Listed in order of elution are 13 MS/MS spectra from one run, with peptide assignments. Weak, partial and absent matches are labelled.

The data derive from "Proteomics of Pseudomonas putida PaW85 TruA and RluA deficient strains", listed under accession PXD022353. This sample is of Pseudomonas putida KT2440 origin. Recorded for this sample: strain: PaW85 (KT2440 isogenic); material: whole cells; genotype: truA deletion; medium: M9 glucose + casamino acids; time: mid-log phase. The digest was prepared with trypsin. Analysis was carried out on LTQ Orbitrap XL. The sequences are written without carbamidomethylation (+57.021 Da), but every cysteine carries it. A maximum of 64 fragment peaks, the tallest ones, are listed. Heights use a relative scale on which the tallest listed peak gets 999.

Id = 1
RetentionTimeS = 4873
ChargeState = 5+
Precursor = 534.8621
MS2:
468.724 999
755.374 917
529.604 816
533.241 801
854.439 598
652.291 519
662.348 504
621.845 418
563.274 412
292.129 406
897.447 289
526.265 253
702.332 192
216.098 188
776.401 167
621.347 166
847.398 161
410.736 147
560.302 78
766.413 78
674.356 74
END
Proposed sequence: RRGHNEADEPNGTQPLMYQQISK as its M+1 isotope
Conf.: 45%
Alternative assignments: RRGHNEADEPN(+0.98)GTQPLMYQQISK - 5%; RRGHNEADEPNGTQPLM(+15.99)YQQIAK as its M+1 isotope - 5%
Ion assignments, assuming the first:
b(8)++: 468.724
b(9)++: 533.241
y(6)+: 766.413
y(7)+: 897.447

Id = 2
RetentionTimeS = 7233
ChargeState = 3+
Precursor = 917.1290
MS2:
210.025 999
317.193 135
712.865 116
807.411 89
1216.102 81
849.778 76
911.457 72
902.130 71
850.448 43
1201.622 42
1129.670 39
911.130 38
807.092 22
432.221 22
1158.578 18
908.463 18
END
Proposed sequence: AEQPQELLLADDRRGNPTPVDDAAR as its M+2 isotope
Conf.: 60%
Alternative assignments: none in contention
Ion assignments:
y(3)+: 317.193
y(4)+: 432.221
y(13)++: 712.865
y(17)-NH3++: 911.457
b(21)++: 1158.578
y(22)-NH3++: 1201.622
b(22)++: 1216.102

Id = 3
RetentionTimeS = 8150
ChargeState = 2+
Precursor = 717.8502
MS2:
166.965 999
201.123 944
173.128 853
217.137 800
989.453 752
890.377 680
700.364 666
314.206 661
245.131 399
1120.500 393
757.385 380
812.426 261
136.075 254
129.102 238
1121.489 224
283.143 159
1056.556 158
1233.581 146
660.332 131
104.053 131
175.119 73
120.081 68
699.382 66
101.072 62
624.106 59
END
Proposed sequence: SILMVDDDQEIR as its M+1 isotope
Conf.: 99%
Alternative assignments: none in contention
Ion assignments:
Imm-Q: 101.072
Imm-M: 104.053
a(2)+: 173.128
y(1)+: 175.119
b(2)+: 201.123
internal-LM-CO: 217.137
internal-LM: 245.131
b(3)+: 314.206
y(5)+: 660.332
y(7)+: 890.377
y(8)+: 989.453
y(9)+: 1120.500
y(10)+: 1233.581

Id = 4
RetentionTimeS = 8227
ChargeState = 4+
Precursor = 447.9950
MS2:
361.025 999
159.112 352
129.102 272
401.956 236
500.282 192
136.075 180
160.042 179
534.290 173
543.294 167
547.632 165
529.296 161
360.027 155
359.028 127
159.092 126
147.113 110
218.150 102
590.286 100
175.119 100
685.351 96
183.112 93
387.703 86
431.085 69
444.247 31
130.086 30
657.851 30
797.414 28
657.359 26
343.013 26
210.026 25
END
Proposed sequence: FGRAEGRLPTLDAWAK as its M+1 isotope
Conf.: 99%
Alternative assignments: none in contention
Ion assignments:
y(1)-H2O+: 129.102
y(1)-NH3+: 130.086
y(1)+: 147.113
Imm-W: 159.092
y(2)+: 218.150
b(7)++: 387.703
b(8)++: 444.247
b(10)-H2O++: 534.290
b(10)++: 543.294
y(15)+++: 547.632
y(5)+: 590.286
b(12)++: 657.359

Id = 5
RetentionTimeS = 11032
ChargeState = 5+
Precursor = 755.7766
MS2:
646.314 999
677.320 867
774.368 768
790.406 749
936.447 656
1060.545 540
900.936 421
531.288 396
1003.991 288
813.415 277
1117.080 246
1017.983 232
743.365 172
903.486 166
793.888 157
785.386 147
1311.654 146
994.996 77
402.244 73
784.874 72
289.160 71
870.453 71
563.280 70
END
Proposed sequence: LKDSDQGKADNLEATVDAYLADKPLAAGQQDEINR as its M+2 isotope
Conf.: 90%
Alternative assignments: none in contention
Ion assignments:
y(2)+: 289.160
y(3)+: 402.244
y(4)+: 531.288
y(5)+: 646.314
b(14)++: 743.365
y(6)+: 774.368
b(15)-H2O++: 784.874
b(15)-NH3++: 785.386
b(15)++: 793.888
y(15)++: 813.415
b(17)++: 900.936
b(18)++: 936.447
b(19)++: 1017.983
y(12)+: 1311.654

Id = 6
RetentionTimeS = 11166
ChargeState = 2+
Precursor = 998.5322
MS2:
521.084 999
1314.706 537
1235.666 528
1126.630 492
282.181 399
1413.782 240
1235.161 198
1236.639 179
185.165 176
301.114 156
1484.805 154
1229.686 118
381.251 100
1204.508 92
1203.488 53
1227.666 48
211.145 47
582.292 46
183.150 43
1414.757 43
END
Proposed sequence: NGEPLAVSTPVTTLWANPK as its M+1 isotope
Conf.: 90%
Alternative assignments: none in contention
Ion assignments:
internal-PLA: 282.181
b(3)+: 301.114
internal-PLAV: 381.251
b(6)+: 582.292
y(10)+: 1126.630
y(11)+: 1227.666
y(12)+: 1314.706
y(13)+: 1413.782
y(14)+: 1484.805

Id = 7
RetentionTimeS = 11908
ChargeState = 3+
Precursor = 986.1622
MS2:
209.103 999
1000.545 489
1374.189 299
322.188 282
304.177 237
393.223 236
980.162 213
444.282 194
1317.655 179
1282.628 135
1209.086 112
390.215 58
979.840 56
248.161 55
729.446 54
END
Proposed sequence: HALAFTNAVGEIAEAEGHHPGLLTEWGK as its M+1 isotope
Conf.: 55%
Alternative assignments: none in contention
Ion assignments:
b(2)+: 209.103
b(3)-H2O+: 304.177
b(3)+: 322.188
y(3)+: 390.215
b(4)+: 393.223
precursor-H2O+++: 979.840
precursor-NH3+++: 980.162
y(9)+: 1000.545
y(25)++: 1317.655
y(26)++: 1374.189

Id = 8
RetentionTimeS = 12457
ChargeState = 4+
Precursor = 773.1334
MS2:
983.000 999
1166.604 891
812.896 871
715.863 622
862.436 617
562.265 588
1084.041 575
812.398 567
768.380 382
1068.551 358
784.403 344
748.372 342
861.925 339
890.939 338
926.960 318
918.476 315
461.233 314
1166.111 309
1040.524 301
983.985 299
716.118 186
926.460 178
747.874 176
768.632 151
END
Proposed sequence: HGAYLIEHSDLAGFSREDQQMMALLVR as its M+2 isotope
Conf.: 70%
Alternative assignments: HGAYLIEHSDLAGFSRDEQQMMALLVR as its M+2 isotope - 20%
Different peptides fit this precursor.
Ion assignments, assuming the first:
b(8)++: 461.233
b(10)++: 562.265
precursor-NH3++++: 768.380
precursor-NH3++++ M+1: 768.632
b(7)+: 784.403
y(14)++: 862.436
y(15)++: 890.939
y(16)++: 926.460
y(16)++ M+1: 926.960
y(17)++: 983.000
y(18)++: 1040.524
y(19)++: 1084.041

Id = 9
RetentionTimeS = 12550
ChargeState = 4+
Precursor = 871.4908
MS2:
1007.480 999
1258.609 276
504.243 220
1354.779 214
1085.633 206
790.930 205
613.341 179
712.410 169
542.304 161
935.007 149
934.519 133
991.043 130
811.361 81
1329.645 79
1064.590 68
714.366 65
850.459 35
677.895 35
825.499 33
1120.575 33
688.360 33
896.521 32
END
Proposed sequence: GLKPLAVIHGHAAFADTPALFPTAPIGAIDKLMK as its M+1 isotope
Conf.: 60%
Alternative assignments: none in contention
Ion assignments:
y(13)++: 677.895
b(16)-H2O++: 790.930
b(17)++: 850.459
b(19)++: 934.519
b(20)++: 991.043
b(21)++: 1064.590
y(10)+: 1085.633
y(13)+: 1354.779

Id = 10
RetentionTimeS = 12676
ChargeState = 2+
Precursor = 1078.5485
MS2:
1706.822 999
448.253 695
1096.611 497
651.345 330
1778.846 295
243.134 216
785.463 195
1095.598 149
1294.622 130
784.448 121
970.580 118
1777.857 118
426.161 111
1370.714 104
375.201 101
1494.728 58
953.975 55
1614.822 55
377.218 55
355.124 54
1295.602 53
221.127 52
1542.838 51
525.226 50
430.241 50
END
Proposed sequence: TFKAPDSLSEQIADYLAER as its M+2 isotope
Conf.: 90%
Alternative assignments: none in contention
Ion assignments:
a(2)+: 221.127
y(3)+: 375.201
b(3)+: 377.218
b(4)-H2O+: 430.241
b(4)+: 448.253
y(5)+: 651.345
y(11)+: 1294.622
y(13)+: 1494.728
y(15)+: 1706.822
y(16)+: 1777.857
y(16)+ M+1: 1778.846

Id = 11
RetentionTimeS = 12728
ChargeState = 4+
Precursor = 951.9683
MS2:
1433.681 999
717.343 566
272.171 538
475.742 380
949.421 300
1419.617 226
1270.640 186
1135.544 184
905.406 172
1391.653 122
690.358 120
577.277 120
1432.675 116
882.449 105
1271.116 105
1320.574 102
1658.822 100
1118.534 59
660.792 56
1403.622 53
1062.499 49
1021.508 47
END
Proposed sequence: IDQASYEAALAEPLNASYHVPTPEVNAPYIAEMAR as its M+3 isotope
Conf.: 60%
Alternative assignments: IDEASYQAALAEPLNASYHVPTPEVNAPYIAEMAR as its M+3 isotope - 25%
Different peptides fit this precursor.
Ion assignments, assuming the first:
y(8)++: 475.742
y(5)+: 577.277
y(6)+: 690.358
b(9)+: 949.421
y(9)+: 1021.508
b(10)+: 1062.499
y(10)-NH3+: 1118.534
y(10)+: 1135.544
y(23)++: 1270.640
y(15)+: 1658.822

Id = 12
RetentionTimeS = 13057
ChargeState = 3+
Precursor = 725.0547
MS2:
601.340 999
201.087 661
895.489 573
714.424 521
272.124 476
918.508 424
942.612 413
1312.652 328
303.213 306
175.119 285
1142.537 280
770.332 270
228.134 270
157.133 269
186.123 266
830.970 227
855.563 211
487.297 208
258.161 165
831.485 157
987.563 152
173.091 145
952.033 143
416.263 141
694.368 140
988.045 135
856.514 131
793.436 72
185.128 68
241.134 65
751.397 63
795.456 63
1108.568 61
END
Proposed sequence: AILVGHN(+0.98)SSFDLGFLNAAVAR
Conf.: 75%
Alternative assignments: AILVGHNSSFDLGFLNAAVAR as its M+1 isotope - 10%
The extra dalton could be deamidation or an isotope peak.
Ion assignments, assuming the first:
a(2)+: 157.133
y(1)+: 175.119
b(2)+: 185.128
internal-LN: 228.134
y(4)+: 416.263
y(5)+: 487.297
y(6)+: 601.340
y(7)+: 714.424
y(9)+: 918.508
b(11)+: 1142.537
b(13)+: 1312.652

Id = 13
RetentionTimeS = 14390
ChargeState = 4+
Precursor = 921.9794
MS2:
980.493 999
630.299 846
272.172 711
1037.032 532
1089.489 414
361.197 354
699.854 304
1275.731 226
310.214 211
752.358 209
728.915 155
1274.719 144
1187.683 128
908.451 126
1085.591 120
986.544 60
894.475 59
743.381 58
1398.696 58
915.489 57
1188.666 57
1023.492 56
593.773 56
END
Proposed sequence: FSADPADASAGVPLVVLIN(+0.98)GGSASASEIVAGALQDQKR as its M+2 isotope
Conf.: 60%
Alternative assignments: none in contention
Ion assignments:
internal-VPL: 310.214
y(18)++: 894.475
y(8)+: 915.489
y(20)++: 980.493
y(9)+: 986.544
y(21)++: 1037.032
y(10)+: 1085.591
b(12)+: 1089.489
b(15)+: 1398.696